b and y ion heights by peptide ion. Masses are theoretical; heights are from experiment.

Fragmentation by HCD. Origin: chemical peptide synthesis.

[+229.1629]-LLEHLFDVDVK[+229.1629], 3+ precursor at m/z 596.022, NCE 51
```
343.254 53 [b1]
361.724 17 [b4^2]
376.276 19 [y1]
456.338 52 [b2]
475.344 19 [y2]
585.381 100 [b3]
590.371 7 [y3]
689.440 3 [y4]
722.440 8 [b4]
804.466 2 [y5]
```

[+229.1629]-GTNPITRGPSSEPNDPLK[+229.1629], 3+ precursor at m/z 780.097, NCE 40
```
287.192 7 [b1]
293.710 1 [y3^2]
376.276 56 [y1]
388.239 9 [b2]
456.771 1 [y6^2]
485.288 6 [b7^2]
489.360 9 [y2]
502.282 35 [b3]
513.798 2 [b8^2]
586.413 100 [y3]
599.335 5 [b4]
605.841 2 [b10^2]
649.357 3 [b11^2]
701.440 4 [y4]
712.419 11 [b5]
713.878 16 [b12^2]
762.404 3 [b13^2]
813.467 7 [b6]
815.482 4 [y5]
819.426 6 [b14^2]
870.478 1 [y14^2]
876.939 48 [b15^2]
912.535 15 [y6]
919.004 3 [y15^2]
925.466 4 [b16^2]
969.568 2 [b7]
976.026 2 [y16^2]
1026.550 2 [y17^2]
1369.716 3 [y11]
1426.749 3 [b12]
1752.871 3 [b15]
```

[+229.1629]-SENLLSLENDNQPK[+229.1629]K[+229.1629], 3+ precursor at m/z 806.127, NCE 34
```
317.202 34 [b1]
376.276 67 [y1]
415.797 84 [y3^2]
446.245 44 [b2]
479.826 24 [y4^2]
536.848 100 [y5^2]
560.288 68 [b3]
594.361 11 [y6^2]
651.383 15 [y7^2]
673.372 62 [b4]
715.904 5 [y8^2]
733.534 7 [y2]
772.446 6 [y9^2]
786.456 58 [b5]
815.962 13 [y10^2]
830.586 71 [y3]
872.504 8 [y11^2]
873.488 36 [b6]
929.046 2 [y12^2]
958.645 4 [y4]
986.067 2 [y13^2]
986.572 14 [b7]
1021.052 2 [b14^2]
1072.688 7 [y5]
1115.615 12 [b8]
1187.715 3 [y6]
1229.657 3 [b9]
1301.758 3 [y7]
1344.684 11 [b10]
1430.800 3 [y8]
1630.917 1 [y10]
```

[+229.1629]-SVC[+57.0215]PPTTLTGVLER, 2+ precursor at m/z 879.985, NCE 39
```
175.119 54 [y1]
304.162 6 [y2]
317.202 100 [b1]
416.271 65 [b2]
417.246 6 [y3]
516.314 3 [y4]
543.811 2 [y10^2]
573.336 11 [y5]
576.301 86 [b3]
592.338 12 [y11^2]
673.354 5 [b4]
674.383 10 [y6]
787.467 6 [y7]
871.455 10 [b6]
888.515 7 [y8]
972.502 7 [b7]
989.563 5 [y9]
1085.586 3 [b8]
1086.615 19 [y10]
1183.668 45 [y11]
1186.634 2 [b9]
1243.655 3 [b10]
1342.724 1 [b11]
1343.699 16 [y12]
1442.767 6 [y13]
1584.850 2 [b13]
```

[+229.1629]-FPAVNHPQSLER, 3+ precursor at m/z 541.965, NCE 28
```
175.119 14 [y1]
304.162 1 [y2]
365.198 61 [y6^2]
377.239 12 [b1]
417.246 2 [y3]
433.728 15 [y7^2]
448.253 33 [b6^2]
490.749 5 [y8^2]
496.779 2 [b7^2]
504.278 13 [y4]
540.283 3 [y9^2]
545.328 17 [b3]
560.809 5 [b8^2]
604.325 5 [b9^2]
624.328 12 [y11^2]
632.336 10 [y5]
644.397 18 [b4]
660.867 2 [b10^2]
725.388 16 [b11^2]
729.389 100 [y6]
758.440 67 [b5]
866.448 5 [y7]
895.499 14 [b6]
980.491 2 [y8]
```

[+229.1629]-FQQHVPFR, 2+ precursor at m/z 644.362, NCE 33
```
175.119 82 [y1]
322.187 4 [y2]
377.239 41 [b1]
385.711 41 [b4^2]
419.240 100 [y3]
435.245 22 [b5^2]
483.772 2 [b6^2]
505.297 30 [b2]
518.309 24 [y4]
557.306 5 [b7^2]
633.356 53 [b3]
655.367 26 [y5]
770.415 93 [b4]
783.426 16 [y6]
869.483 99 [b5]
911.485 29 [y7]
1113.604 12 [b7]
```

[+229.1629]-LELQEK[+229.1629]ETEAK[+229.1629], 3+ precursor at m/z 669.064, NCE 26
```
343.254 27 [b1]
376.276 14 [y1]
447.313 45 [y2]
472.297 40 [b2]
576.355 21 [y3]
582.355 100 [y6^2]
585.381 15 [b3]
600.374 37 [b6^2]
646.877 22 [y7^2]
664.895 97 [b7^2]
677.403 60 [y4]
710.906 36 [y8^2]
713.440 19 [b4]
715.419 30 [b8^2]
767.448 69 [y9^2]
779.940 75 [b9^2]
806.446 21 [y5]
815.459 20 [b10^2]
831.969 61 [y10^2]
842.482 40 [b5]
```

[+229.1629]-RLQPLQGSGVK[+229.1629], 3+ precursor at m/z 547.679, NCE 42
```
193.639 20 [b1^2]
238.176 1 [y2^2]
250.181 6 [b2^2]
314.211 39 [b3^2]
362.737 55 [b4^2]
376.276 100 [y1]
386.271 19 [b1]
419.279 25 [b5^2]
475.344 18 [y2]
483.308 26 [b6^2]
499.355 29 [b2]
511.819 9 [b7^2]
532.366 35 [y3]
555.335 6 [b8^2]
583.846 11 [b9^2]
619.398 27 [y4]
627.414 24 [b3]
633.380 2 [b10^2]
676.419 59 [y5]
724.467 4 [b4]
804.478 19 [y6]
837.551 8 [b5]
917.562 3 [y7]
965.609 3 [b6]
1014.615 3 [y8]
1022.631 2 [b7]
1166.684 3 [b9]
```

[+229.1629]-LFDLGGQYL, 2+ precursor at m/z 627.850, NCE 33
```
132.102 7 [y1]
295.165 45 [y2]
343.254 9 [b1]
423.224 1 [y3]
490.323 5 [b2]
605.350 50 [b3]
718.434 39 [b4]
775.455 37 [b5]
832.477 32 [b6]
960.535 100 [b7]
1123.599 5 [b8]
```

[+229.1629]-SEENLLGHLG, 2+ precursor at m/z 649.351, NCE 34
```
189.123 3 [y2]
317.202 3 [b1]
326.182 21 [y3]
383.204 16 [y4]
446.245 5 [b2]
496.288 4 [y5]
555.293 62 [b8^2]
575.287 7 [b3]
611.835 16 [b9^2]
689.330 37 [b4]
802.414 48 [b5]
915.498 43 [b6]
972.520 100 [b7]
```

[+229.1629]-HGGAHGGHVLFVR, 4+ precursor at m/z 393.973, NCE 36
```
175.119 100 [y1]
184.118 23 [b1^2]
212.629 12 [b2^2]
241.140 14 [b3^2]
274.187 21 [y2]
314.161 12 [b8^3]
345.188 22 [b5^2]
367.229 28 [b1]
373.698 28 [b6^2]
402.209 42 [b7^2]
421.256 81 [y3]
424.251 6 [b2]
470.739 50 [b8^2]
481.272 28 [b3]
511.288 4 [y9^2]
534.340 89 [y4]
552.309 31 [b4]
633.408 25 [y5]
689.368 13 [b5]
746.390 6 [b6]
803.411 25 [b7]
884.510 7 [y8]
```